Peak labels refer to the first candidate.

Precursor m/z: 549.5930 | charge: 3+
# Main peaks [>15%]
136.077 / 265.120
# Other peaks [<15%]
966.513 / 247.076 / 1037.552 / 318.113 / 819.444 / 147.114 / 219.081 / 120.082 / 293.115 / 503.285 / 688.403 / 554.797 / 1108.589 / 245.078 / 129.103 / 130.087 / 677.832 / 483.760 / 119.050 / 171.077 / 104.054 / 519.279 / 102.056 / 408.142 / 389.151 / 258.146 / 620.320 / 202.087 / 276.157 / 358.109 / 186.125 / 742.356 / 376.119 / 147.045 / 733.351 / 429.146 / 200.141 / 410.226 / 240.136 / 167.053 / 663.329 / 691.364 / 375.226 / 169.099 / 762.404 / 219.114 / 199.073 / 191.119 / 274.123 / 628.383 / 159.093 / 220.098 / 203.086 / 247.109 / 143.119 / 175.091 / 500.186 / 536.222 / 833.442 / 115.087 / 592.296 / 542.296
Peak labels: 503.285 (y5) | 688.403 (y7) | 819.444 (y8) | 410.226 (y8^2+) | 966.513 (y9) | 483.760 (y9^2+) | 1037.552 (y10) | 519.279 (y10^2+) | 1108.589 (y11) | 554.797 (y11^2+) | 620.320 (y12^2+) | 677.832 (y13^2+) | 742.356 (y14^2+) | 293.115 (b2) | 408.142 (b3) | 186.125 (y2-H2O) | 542.296 (y6-H2O) | 733.351 (y14-H2O^2+) | 265.120 (a2) | 175.091 (internal MA-CO) | 191.119 (internal AF-CO) | 203.086 (internal MA) | 219.081 (internal DM-CO) | 219.114 (internal AF) | 240.136 (internal EK-H2O) | 245.078 (internal ED) | 247.076 (internal DM) | 258.146 (internal EK) | 274.123 (internal MAA) | 318.113 (internal DMA) | 358.109 (internal EDM-H2O) | 376.119 (internal EDM) | 389.151 (internal DMAA) | 102.056 (imm. E) | 104.054 (imm. M) | 120.082 (imm. F) | 136.077 (imm. Y)
Rank 1: YEDMAAFMKGAVEKG - 0.99
Modified residues: none
Molecular formula: C72H111N17O23S2
Calculated monoisotopic mass: 1645.7480 Da
Mass error: +5.6 ppm
Matched intensity: 81%

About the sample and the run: The sample was taken from Homo sapiens. Sample details: material: saliva; clinical group: healthy; fraction: 5. Precursors were fragmented using HCD.